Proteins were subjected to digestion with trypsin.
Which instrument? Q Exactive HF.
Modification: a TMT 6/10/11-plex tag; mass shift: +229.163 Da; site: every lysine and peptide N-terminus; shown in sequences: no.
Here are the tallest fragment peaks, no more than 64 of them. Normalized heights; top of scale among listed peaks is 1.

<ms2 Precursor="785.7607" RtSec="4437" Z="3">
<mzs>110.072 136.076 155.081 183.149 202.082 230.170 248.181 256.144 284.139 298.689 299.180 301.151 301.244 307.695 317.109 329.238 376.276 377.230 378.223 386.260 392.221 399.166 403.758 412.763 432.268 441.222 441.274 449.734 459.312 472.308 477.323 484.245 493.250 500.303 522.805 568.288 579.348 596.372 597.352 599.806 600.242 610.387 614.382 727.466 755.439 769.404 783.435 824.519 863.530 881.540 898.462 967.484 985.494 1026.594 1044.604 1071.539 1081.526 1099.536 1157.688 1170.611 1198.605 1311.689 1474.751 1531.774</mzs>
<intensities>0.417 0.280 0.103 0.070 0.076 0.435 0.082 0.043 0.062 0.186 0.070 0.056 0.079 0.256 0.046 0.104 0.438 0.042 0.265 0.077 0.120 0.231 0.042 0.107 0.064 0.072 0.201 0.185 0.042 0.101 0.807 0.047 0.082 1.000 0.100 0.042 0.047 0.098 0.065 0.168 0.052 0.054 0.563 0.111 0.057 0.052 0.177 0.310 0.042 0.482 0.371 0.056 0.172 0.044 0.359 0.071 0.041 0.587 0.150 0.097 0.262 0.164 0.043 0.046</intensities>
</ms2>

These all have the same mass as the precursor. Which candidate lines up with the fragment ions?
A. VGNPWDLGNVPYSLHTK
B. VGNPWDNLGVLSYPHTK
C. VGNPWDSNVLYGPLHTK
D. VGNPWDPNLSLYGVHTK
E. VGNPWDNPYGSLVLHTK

Candidate C. Per candidate, the matched b and y ions number 12 for A, 11 for B, 25 for C, 11 for D and 12 for E.

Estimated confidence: almost certain
Fragment matches: 110.07 [imm(H)], 136.08 [imm(Y)], 155.08 [internal-GP], 202.08 [internal-SN], 230.17 [cleaved tag], 256.14 [internal-PW-CO], 284.14 [internal-PW], 298.69 [y3-H2O^2], 299.18 [y3-NH3^2], 301.15 [internal-SNV], 301.24 [a1], 307.70 [y3^2], 317.11 [internal-DSN], 329.24 [b1], 376.28 [y1], 386.26 [b2], 399.17 [internal-PWD], 403.76 [y5-H2O^2], 412.76 [y5^2], 432.27 [y6-H2O^2], 441.27 [y6^2], 459.31 [y2-H2O], 472.31 [a3], 477.32 [y2], 500.30 [b3], 522.81 [y7^2], 579.35 [y8^2], 596.37 [y3-H2O], 597.35 [b4], 600.24 [internal-PWDSN], 614.38 [y3], 727.47 [y4], 755.44 [a5], 783.44 [b5], 824.52 [y5], 863.53 [y6-H2O], 881.54 [y6], 898.46 [b6], 967.48 [b7-H2O], 985.49 [b7], 1026.59 [y7-H2O], 1044.60 [y7], 1071.54 [a8], 1081.53 [b8-H2O], 1099.54 [b8], 1157.69 [y8], 1170.61 [a9], 1198.61 [b9], 1311.69 [b10], 1474.75 [b11], 1531.77 [b12]